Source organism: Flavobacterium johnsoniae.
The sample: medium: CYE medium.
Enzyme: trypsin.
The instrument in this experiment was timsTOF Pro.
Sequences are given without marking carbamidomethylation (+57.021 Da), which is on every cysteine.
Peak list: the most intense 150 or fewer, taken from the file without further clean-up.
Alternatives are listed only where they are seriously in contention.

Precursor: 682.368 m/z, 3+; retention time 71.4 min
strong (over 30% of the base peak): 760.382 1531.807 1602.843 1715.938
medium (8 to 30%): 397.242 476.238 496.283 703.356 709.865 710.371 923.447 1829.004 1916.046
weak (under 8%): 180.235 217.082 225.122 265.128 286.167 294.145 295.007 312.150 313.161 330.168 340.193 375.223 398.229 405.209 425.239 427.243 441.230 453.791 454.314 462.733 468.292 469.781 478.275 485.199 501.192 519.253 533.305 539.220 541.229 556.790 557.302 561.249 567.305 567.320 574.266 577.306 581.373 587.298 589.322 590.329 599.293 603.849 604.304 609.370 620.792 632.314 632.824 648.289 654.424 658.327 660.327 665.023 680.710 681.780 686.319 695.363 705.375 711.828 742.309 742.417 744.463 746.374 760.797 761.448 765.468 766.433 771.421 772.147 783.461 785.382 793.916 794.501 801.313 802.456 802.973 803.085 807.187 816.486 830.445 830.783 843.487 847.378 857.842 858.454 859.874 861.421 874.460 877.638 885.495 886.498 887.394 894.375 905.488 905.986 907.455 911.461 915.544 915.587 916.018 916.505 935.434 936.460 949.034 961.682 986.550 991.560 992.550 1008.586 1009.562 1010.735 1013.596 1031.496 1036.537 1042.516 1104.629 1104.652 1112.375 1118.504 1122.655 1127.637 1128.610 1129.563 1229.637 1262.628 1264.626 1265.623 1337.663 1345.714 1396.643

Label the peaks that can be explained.
* 476.24 = y4
* 589.32 = y5
* 703.36 = y6
* 760.38 = y7
* 923.45 = y8
* 1036.54 = y9
* 1262.63 = y11
* 709.87 = y12++
* 1531.81 = y13
* 1602.84 = y14
* 1715.94 = y15
* 858.45 = y15++
* 1829.00 = y16
* 1916.05 = y17
* 217.08 = b2
* 330.17 = b3
* 783.46 = b7
* 1009.56 = b9
* 1122.66 = b10
* 312.15 = b3-H2O
* 425.24 = b4-H2O
* 496.28 = b5-H2O
* 609.37 = b6-H2O
* 765.47 = b7-H2O
* 766.43 = b7-NH3
* 991.56 = b9-H2O
* 992.55 = b9-NH3
* 1104.65 = b10-H2O
* 454.31 = internal LALR
* 710.37 = y12++ 13C

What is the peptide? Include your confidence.
ESLLALRPEIYGNIAEEK [near certain, 99%]

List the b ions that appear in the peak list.
b2, b3, b7, b9 and b10.

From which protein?
Uncharacterized protein (BKM63_06150, A0A1J7C9U4), residues 47 to 64; it is shared, with other genes numbering 1.

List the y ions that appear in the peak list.
y4, y5, y6, y7, y8, y9, y11, y12, y13, y14, y15, y16 and y17.